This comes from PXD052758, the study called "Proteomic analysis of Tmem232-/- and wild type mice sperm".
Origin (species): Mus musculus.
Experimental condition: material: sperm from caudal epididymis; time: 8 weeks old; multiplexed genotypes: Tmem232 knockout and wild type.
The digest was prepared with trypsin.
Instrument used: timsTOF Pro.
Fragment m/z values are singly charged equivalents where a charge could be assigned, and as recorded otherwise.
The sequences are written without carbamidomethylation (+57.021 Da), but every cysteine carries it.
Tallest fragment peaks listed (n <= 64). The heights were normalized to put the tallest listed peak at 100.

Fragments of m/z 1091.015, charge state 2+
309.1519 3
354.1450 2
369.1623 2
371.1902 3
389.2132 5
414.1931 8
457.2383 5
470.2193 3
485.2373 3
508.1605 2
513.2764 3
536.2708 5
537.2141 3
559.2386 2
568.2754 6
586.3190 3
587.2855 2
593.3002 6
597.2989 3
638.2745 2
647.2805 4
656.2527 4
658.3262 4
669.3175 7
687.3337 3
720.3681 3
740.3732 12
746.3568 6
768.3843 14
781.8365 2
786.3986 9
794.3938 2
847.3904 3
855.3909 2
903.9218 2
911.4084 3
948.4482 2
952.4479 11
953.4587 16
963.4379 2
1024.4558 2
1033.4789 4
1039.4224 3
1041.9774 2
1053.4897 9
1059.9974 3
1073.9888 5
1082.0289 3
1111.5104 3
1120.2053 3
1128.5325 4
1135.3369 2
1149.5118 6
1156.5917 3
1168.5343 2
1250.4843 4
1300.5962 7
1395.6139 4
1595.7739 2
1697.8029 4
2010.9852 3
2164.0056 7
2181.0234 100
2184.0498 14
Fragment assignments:
  389.21 y4
  593.30 y6
  740.37 y7
  855.39 y8
  952.45 y9
  1053.49 y10
  1395.61 y13
  1595.77 y15
  414.19 b5
  485.24 b6
  687.33 b8
  786.40 b9
  1128.53 b12
  1149.51 y11-H2O
  911.41 y18-NH3²⁺
  568.28 b7-H2O
  669.32 b8-H2O
  768.38 b9-H2O
  1111.51 b12-NH3
  457.24 a6
  1082.03 prec-H2O²⁺
  2181.02 prec
Best match: IGGDAATTVNNNTPDFGFGGQK - confident, 99%
Calculated mass: 2180.0134 Da
Matched intensity: 59%
Cleavages seen: 11 of 21
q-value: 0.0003
Protein's organism: Mus musculus
Neutral mass: 2180.015 Da